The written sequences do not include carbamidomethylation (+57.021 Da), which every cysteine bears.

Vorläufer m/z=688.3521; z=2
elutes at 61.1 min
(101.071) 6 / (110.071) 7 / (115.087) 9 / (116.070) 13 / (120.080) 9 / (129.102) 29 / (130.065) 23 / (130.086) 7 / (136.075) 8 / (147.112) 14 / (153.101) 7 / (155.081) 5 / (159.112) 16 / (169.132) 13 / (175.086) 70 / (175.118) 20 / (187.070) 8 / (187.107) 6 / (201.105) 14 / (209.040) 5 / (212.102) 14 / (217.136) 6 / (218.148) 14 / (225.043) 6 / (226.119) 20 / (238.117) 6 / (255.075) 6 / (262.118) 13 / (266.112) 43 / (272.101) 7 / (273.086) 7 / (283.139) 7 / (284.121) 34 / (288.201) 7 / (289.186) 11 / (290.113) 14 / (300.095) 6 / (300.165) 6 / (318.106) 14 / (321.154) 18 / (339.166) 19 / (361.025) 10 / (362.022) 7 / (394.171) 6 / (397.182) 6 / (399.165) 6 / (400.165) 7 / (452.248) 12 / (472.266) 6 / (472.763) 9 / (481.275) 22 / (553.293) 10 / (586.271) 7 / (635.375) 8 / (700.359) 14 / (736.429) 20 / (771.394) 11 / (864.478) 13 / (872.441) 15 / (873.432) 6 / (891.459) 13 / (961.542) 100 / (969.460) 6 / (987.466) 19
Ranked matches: {"EGPMPQTTFVLR": "confident, 99%"}
Modified residues: none | Formula: C61H98N16O18S | Precursor mass error: -5.0 ppm | Matched intensity: 34% | Backbone bonds with an ion: 8 of 11 | Protein: Large ribosomal subunit assembly factor BipA (bipA, A0A0K2GJ89) | Measured neutral mass: 1374.690 Da
Explained peaks: imm(Q) (101.071), imm(F) (120.080), y1 (175.118), b2 (187.070), b3-H2O (266.112), b3 (284.121), y2 (288.201), y8-H2O^2 (472.266), y8-NH3^2 (472.763), y8^2 (481.275), y5 (635.375), y6 (736.429), y7 (864.478), y8 (961.542)

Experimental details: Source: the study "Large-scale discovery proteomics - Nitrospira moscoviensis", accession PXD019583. The sample analysed here came from Nitrospira moscoviensis. Experimental condition: run type: fraction series; strain: M-1; genome: NZ_CP011801.1; material: cells; medium: NOB mineral salts medium with nitrite; setting: membrane bioreactor, steady state; extract: soluble protein fraction, high pH reversed-phase fractionated; fraction: high pH fraction 8. Proteins were proteolysed with trypsin. Instrument | Q Exactive.